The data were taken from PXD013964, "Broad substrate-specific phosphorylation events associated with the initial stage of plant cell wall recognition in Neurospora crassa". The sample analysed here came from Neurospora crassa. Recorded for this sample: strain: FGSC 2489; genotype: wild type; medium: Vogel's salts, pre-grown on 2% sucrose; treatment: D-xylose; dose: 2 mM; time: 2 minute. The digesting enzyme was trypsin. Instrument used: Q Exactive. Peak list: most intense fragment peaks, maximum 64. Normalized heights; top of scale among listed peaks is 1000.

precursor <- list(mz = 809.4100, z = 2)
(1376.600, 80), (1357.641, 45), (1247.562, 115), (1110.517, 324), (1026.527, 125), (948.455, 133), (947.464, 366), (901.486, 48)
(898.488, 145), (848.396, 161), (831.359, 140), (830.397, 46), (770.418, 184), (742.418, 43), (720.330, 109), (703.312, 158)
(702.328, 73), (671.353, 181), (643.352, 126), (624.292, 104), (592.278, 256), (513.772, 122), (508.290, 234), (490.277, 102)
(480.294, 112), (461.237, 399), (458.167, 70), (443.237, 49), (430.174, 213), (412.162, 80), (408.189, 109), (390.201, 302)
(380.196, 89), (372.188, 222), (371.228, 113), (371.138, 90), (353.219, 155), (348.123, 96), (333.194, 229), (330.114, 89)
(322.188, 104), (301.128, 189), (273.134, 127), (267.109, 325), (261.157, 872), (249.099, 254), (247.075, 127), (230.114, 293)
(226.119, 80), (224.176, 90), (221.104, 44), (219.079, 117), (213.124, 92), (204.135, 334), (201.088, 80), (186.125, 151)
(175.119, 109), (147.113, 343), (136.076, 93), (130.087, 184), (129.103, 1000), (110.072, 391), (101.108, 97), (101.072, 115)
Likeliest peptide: KLEHYVQQMAEGGK
Conf.: very high, 99%
Modified residues: none
Precursor mass error: +4.6 ppm
Share of listed intensity explained: 82%
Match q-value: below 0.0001
Precursor neutral mass: 1616.805 Da
Order not fixed by the main ion series: K1-L2
Identified fragments: 129.10 is y(1)-H2O, 261.16 is y(3), 461.24 is y(5), 110.07 is Imm-H, 947.46 is y(9), 147.11 is y(1), 204.14 is y(2), 267.11 is internal EH, 1110.52 is y(10), 390.20 is y(4), 592.28 is y(6), 249.10 is internal EH-H2O, 508.29 is b(4), 372.19 is y(4)-H2O, 430.17 is internal EHY, 301.13 is internal HY, 130.09 is y(1)-NH3, 770.42 is b(6), 671.35 is b(5), 848.40 is y(8), 703.31 is y(7)-NH3, 353.22 is b(3)-H2O, 186.13 is y(2)-H2O, 898.49 is b(7), 831.36 is y(8)-NH3, 273.13 is internal HY-CO, 1026.53 is b(8), 513.77 is b(8)++, 1247.56 is y(11), 101.07 is Imm-Q, 371.23 is b(3), 480.29 is a(4), 720.33 is y(7), 624.29 is y(11)++, 490.28 is b(4)-H2O, 101.11 is a(1), 136.08 is Imm-Y, 224.18 is b(2)-H2O, 380.20 is internal LEH, 412.16 is internal EHY-H2O, 201.09 is internal AE, 1376.60 is y(12), 702.33 is y(7)-H2O, 830.40 is y(8)-H2O, 1357.64 is b(11)